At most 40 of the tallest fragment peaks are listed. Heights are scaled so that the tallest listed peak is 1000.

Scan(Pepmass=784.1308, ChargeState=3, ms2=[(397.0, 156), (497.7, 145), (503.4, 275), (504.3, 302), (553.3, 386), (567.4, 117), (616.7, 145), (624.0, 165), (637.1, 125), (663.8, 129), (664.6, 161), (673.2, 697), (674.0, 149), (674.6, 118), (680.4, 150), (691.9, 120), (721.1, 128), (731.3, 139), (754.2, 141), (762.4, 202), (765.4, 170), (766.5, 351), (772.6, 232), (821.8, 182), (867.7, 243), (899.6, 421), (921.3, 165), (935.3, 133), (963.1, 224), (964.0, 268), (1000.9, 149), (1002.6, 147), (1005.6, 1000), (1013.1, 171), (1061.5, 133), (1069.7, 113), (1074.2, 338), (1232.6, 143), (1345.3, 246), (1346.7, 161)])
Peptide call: LVLVGAPEKPVELPSFPLIFGK (99%)
Calculated monoisotopic mass: 2349.3712 Da
Mass error: -0.3 ppm
Share of listed intensity explained: 48%
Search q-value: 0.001
Neutral mass: 2349.371 Da
Fragment annotation:
1005.6  y9
1346.7  y12
899.6  y16²⁺
964.0  y18²⁺
1013.1  y19²⁺
1069.7  y20²⁺
553.3  b6
1232.6  b12
616.7  b12²⁺
673.2  b13²⁺
765.4  b15²⁺
1000.9  b19²⁺
1074.2  b20²⁺
935.3  y17²⁺ or b18-H2O²⁺

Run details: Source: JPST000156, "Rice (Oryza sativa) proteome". Species: Oryza sativa. Shotgun proteogenomics of undifferentiated cultured rice cells to build a proteome database that maps peptides to the rice genome and finds novel gene features. Tryptic digests were analysed unfractionated or after strong cation exchange or isoelectric focusing fractionation. The sample: material: undifferentiated cultured cells; extract: tryptic digest; fraction: IEF fraction 4. Digestion: trypsin. The peptides were measured on LTQ Orbitrap. Expect fragment mass errors of up to 0.5 m/z.